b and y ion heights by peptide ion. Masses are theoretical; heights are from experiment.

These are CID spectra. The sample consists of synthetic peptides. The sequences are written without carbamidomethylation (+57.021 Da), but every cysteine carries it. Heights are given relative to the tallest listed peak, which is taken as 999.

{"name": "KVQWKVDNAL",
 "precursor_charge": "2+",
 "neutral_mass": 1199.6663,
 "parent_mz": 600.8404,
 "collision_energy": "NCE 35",
 "peakList": {"228.17": [204, "b2"], "317.18": [184, "y3"], "330.19": [20, "y6^2"], "356.23": [449, "b3"], "385.24": [41, "b6^2"], "432.21": [61, "y4"], "442.75": [245, "b7^2"], "487.26": [143, "y8^2"], "499.77": [550, "b8^2"], "531.28": [122, "y5"], "535.29": [918, "b9^2"], "536.79": [224, "y9^2"], "542.31": [550, "b4"], "659.37": [408, "y6"], "670.40": [612, "b5"], "769.47": [387, "b6"], "845.45": [652, "y7"], "884.50": [999, "b7"], "973.51": [693, "y8"], "998.54": [61, "b8"], "1069.58": [102, "b9"], "1072.58": [938, "y9"]}}

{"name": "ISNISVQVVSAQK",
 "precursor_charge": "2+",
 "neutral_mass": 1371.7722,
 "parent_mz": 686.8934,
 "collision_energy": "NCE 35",
 "peakList": {"275.17": [30, "y2"], "315.17": [150, "b3"], "346.21": [90, "y3"], "428.25": [200, "b4"], "433.24": [709, "y4"], "473.27": [10, "y9^2"], "515.28": [60, "b5"], "529.81": [20, "y10^2"], "532.31": [240, "y5"], "586.84": [110, "y11^2"], "614.35": [130, "b6"], "630.35": [50, "y12^2"], "631.38": [210, "y6"], "742.41": [100, "b7"], "759.44": [470, "y7"], "841.48": [140, "b8"], "858.50": [250, "y8"], "940.55": [420, "b9"], "945.54": [999, "y9"], "1027.58": [80, "b10"], "1058.62": [100, "y10"], "1098.62": [40, "b11"], "1172.66": [70, "y11"], "1226.67": [140, "b12"], "1259.70": [10, "y12"]}}

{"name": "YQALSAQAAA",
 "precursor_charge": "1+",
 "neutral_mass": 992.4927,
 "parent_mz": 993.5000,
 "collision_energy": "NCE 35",
 "peakList": {"360.19": [20, "y4"], "363.17": [40, "b3"], "431.22": [30, "y5"], "476.25": [20, "b4"], "518.26": [50, "y6"], "563.28": [30, "b5"], "631.34": [110, "y7"], "634.32": [120, "b6"], "702.38": [230, "y8"], "762.38": [260, "b7"], "830.44": [20, "y9"], "833.42": [629, "b8"], "904.45": [999, "b9"]}}

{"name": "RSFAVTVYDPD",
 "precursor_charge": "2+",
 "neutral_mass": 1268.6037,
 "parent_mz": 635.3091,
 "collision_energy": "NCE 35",
 "peakList": {"231.10": [460, "y2"], "346.12": [210, "y3"], "462.25": [30, "b4"], "509.19": [170, "y4"], "520.26": [40, "b9^2"], "561.31": [350, "b5"], "568.79": [90, "b10^2"], "608.26": [100, "y5"], "662.36": [100, "b6"], "709.30": [240, "y6"], "761.43": [410, "b7"], "808.37": [20, "y7"], "924.49": [340, "b8"], "1026.48": [40, "y9"], "1039.52": [999, "b9"]}}

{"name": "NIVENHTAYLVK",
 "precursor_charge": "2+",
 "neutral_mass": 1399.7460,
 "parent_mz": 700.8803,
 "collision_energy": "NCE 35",
 "peakList": {"228.13": [90, "b2"], "246.18": [40, "y2"], "327.20": [90, "b3"], "359.27": [50, "y3"], "456.25": [50, "b4"], "473.26": [60, "y8^2"], "521.75": [30, "b9^2"], "522.33": [90, "y4"], "537.78": [50, "y9^2"], "570.29": [30, "b5"], "578.29": [90, "b10^2"], "587.32": [999, "y10^2"], "593.37": [80, "y5"], "627.83": [10, "b11^2"], "643.86": [100, "y11^2"], "694.41": [110, "y6"], "707.35": [20, "b6"], "808.39": [40, "b7"], "831.47": [170, "y7"], "879.43": [60, "b8"], "945.52": [310, "y8"], "1042.50": [130, "b9"], "1074.56": [430, "y9"], "1155.58": [190, "b10"], "1173.63": [390, "y10"], "1254.65": [150, "b11"]}}

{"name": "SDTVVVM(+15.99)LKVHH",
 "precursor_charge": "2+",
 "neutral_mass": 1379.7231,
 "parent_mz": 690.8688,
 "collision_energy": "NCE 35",
 "peakList": {"293.14": [85, "y2"], "304.11": [34, "b3"], "390.71": [51, "y6^2"], "392.20": [390, "y3"], "403.18": [169, "b4"], "440.25": [119, "y7^2"], "489.78": [322, "y8^2"], "495.27": [34, "b9^2"], "502.25": [322, "b5"], "520.30": [339, "y4"], "539.32": [169, "y9^2"], "544.80": [102, "b10^2"], "589.84": [999, "y10^2"], "601.32": [322, "b6"], "613.33": [305, "b11^2"], "633.38": [457, "y5"], "647.35": [254, "y11^2"], "748.35": [17, "b7"], "780.42": [440, "y6"], "861.44": [169, "b8"], "879.49": [711, "y7"], "978.56": [576, "y8"], "989.53": [85, "b9"], "1077.62": [51, "y9"], "1088.60": [305, "b10"], "1225.66": [880, "b11"]}}

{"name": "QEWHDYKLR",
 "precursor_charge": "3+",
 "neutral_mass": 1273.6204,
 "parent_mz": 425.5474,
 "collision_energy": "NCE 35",
 "peakList": {"290.18": [999, "y4^2"], "347.70": [50, "y5^2"], "416.30": [100, "y3"], "509.27": [150, "y7^2"], "696.27": [50, "b5"]}}

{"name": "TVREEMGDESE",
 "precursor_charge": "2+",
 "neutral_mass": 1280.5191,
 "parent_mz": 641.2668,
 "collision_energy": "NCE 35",
 "peakList": {"201.12": [31, "b2"], "235.09": [319, "y2"], "308.16": [144, "b5^2"], "357.22": [155, "b3"], "364.14": [82, "y3"], "459.70": [113, "b8^2"], "479.16": [51, "y4"], "486.27": [82, "b4"], "524.22": [237, "b9^2"], "536.18": [288, "y5"], "541.21": [51, "y9^2"], "567.74": [968, "b10^2"], "590.74": [51, "y10^2"], "615.31": [433, "b5"], "667.22": [278, "y6"], "746.35": [649, "b6"], "796.27": [62, "y7"], "803.37": [185, "b7"], "918.40": [443, "b8"], "925.31": [134, "y8"], "1047.44": [999, "b9"], "1081.41": [268, "y9"], "1134.47": [309, "b10"]}}